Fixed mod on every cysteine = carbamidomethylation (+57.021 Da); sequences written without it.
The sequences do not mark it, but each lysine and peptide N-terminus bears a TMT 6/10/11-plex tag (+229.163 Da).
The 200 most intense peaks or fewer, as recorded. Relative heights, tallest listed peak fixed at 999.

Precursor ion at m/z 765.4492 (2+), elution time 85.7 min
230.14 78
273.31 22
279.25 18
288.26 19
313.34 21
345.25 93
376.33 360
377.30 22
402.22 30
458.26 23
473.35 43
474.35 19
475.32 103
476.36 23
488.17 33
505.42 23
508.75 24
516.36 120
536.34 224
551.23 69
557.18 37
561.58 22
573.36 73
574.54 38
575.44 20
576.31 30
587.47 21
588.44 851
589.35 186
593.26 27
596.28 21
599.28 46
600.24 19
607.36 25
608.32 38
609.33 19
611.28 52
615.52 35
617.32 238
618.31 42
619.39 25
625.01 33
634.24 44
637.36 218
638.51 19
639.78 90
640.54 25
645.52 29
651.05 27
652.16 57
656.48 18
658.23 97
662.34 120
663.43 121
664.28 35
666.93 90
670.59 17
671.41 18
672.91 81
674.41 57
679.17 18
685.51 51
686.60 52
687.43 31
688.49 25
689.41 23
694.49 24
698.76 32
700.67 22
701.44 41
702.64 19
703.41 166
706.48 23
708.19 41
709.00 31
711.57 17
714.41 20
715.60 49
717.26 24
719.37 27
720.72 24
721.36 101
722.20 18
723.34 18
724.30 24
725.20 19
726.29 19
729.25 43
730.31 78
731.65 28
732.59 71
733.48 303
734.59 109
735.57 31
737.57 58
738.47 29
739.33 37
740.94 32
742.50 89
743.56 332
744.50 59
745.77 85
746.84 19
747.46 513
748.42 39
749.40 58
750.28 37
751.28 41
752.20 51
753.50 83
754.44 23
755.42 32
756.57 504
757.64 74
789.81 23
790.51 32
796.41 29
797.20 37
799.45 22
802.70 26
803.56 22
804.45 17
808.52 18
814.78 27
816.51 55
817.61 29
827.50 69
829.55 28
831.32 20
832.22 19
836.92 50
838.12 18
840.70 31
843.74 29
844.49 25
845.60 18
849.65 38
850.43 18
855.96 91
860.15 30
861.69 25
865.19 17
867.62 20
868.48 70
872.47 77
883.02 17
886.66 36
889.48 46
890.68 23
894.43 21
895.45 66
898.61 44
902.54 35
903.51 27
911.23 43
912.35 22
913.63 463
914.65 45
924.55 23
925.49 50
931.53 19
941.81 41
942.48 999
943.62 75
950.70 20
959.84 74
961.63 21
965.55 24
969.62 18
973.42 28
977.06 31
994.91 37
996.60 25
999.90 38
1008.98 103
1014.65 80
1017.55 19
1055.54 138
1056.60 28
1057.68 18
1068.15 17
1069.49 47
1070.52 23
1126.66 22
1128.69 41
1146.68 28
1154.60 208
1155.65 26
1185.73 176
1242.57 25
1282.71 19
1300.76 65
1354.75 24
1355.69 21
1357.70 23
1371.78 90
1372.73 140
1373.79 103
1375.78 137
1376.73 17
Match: DGNTPLDLVK
Conf.: 0.99
Molecular formula: C62[13C]8H118N14[15N]2O21 | Matched intensity: 39% | Bonds covered: 9 of 9 | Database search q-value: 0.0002 | Neutral mass: 1528.884 Da
Marked peaks:
b7	942.48
y3	588.44
precursor-H2O++	756.57
y6	913.63
y1	376.33
b4	617.32
b9	1154.60
y9	1185.73
y4	703.41
b8	1055.54
b3	516.36
y2	475.32
b1	345.25
y7	1014.65
b7 iso1	943.62
b6	827.50
y5	816.51
b7-NH3	925.49
b4-H2O	599.28
y6 iso1	914.65
b4 iso1	618.31
y8	1128.69
b2	402.22
y5 iso1	817.61
b8 iso1	1056.60
b9 iso1	1155.65
y7-H2O	996.60
y2 iso1	476.36
b7-H2O	924.55
y1 iso1	377.30
b5	714.41

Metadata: The sample originates from Homo sapiens. Sample details: fraction: 2. For digestion, trypsin was used. Instrument used: Orbitrap Fusion Lumos. Fragmentation used: CID. Expect fragment mass errors of up to 0.5 m/z.